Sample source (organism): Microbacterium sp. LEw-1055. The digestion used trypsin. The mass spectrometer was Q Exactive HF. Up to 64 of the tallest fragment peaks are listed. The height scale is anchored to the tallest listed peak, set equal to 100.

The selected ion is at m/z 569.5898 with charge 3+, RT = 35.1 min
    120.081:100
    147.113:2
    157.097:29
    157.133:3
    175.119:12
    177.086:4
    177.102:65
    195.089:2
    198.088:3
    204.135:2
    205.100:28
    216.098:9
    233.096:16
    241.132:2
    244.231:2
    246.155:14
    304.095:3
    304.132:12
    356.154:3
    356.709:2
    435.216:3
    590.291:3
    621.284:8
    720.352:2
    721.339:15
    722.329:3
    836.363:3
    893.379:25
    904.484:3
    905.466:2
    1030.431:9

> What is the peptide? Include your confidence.
#1 GFNTASVHGDMSQEAR - very strong, 99%

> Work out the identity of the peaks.
120.081 imm F, 175.119 y1, 177.102 a2, 195.089 internal HG, 198.088 internal NT-H2O, 205.100 b2, 216.098 internal NT, 246.155 y2, 304.095 internal GDM, 590.291 y5, 721.339 y6, 836.363 y7, 893.379 y8, 1030.431 y9

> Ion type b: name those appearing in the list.
b2.

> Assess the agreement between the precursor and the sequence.
m/z calculated: 569.5899. Resulting error: -0.2 ppm.

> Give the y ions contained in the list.
y1, y2, y5, y6, y7, y8 and y9.

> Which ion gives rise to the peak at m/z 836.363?
The peak at m/z 836.363 is y7: the last 7 residues (DMSQEAR), charge 1+.